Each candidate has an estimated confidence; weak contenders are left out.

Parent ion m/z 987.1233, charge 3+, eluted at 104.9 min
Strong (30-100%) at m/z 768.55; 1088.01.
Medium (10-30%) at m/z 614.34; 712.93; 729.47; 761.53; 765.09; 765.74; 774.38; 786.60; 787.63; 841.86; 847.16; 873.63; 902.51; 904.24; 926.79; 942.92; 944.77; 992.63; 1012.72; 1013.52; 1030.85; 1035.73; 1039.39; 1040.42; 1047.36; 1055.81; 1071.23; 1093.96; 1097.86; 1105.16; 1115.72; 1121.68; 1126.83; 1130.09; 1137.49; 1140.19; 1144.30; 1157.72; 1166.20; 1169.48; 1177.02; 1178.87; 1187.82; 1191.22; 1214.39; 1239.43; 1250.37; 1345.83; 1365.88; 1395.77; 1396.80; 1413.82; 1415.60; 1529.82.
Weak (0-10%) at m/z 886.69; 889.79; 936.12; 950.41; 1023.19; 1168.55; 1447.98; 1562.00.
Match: IVDTAETFDEEYPYVDAGASGPLGTDAR (prob. 90%)
PTMs: none | Precursor error: +2.5 ppm | Explained intensity: 21% | Bonds covered: 9 of 27 | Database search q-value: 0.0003 | Order not fixed by the main ion series: I1-E6, F8-D9, E11-Y12, P13-V15, D16-A19, P22-R28
Fragment matches:
729.47,y7
768.55,y8-H2O
786.60,y8
873.63,y9
944.77,b16 2+ or y10
992.63,b9
1115.72,y21 2+
1121.68,b10
1166.20,y22 2+
1187.82,y13
1395.77,b12-H2O
1413.82,b12

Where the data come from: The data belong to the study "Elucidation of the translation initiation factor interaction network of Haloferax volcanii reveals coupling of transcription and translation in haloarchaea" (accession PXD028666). The sample material stems from Haloferax volcanii. Recorded for this sample: material: cytoplasmic extract, nickel affinity eluate; extract: His6-tag co-affinity isolation, tryptic digest. The protease used was trypsin. Setup: LTQ Orbitrap Velos, CID. Expect fragment mass errors of up to 0.5 m/z.